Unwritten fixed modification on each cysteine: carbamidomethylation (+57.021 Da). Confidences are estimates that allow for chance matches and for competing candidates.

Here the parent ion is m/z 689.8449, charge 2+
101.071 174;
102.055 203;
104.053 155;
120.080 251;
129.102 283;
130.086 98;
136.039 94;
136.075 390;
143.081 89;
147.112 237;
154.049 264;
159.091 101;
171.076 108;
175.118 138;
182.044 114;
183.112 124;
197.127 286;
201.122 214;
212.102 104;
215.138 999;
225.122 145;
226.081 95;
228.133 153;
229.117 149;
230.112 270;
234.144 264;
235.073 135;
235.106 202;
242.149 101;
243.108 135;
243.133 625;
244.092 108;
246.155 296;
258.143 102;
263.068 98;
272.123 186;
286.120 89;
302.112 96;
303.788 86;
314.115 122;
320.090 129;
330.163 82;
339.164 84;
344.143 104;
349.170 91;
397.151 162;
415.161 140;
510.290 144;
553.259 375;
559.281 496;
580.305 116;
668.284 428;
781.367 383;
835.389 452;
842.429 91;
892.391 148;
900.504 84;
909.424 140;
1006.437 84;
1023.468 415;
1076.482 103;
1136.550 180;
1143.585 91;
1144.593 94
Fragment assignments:
y1+: 147.112
y2+: 234.144
y3+: 349.170
y5+: 553.259
y6+: 668.284
y7+: 781.367
y8+: 909.424
y9+: 1023.468
y10+: 1136.550
b2+: 243.133
y1-H2O+: 129.102
y1-NH3+: 130.086
y8-NH3+: 892.391
y9-NH3+: 1006.437
b2-H2O+: 225.122
b5-H2O+: 580.305
a1+: 102.055
a2+: 215.138
internal LD-CO: 201.122
internal LN: 228.133
internal LD: 229.117
internal QL: 242.149
internal NQ: 243.108
imm(Q): 101.071
imm(F): 120.080
Plausible peptides:
1) ELLNQLDGFDSK: 0.99
Chemical formula: C60H95N15O22; Mass error: -1.7 ppm; Matched intensity: 51%; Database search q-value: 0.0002

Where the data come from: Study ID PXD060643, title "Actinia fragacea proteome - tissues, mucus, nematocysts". Sample source (organism): Actinia fragacea. Sample details: extract: SDT buffer protein extract, trypsin digest. For digestion, trypsin was used. Acquisition: HCD on Q Exactive HF.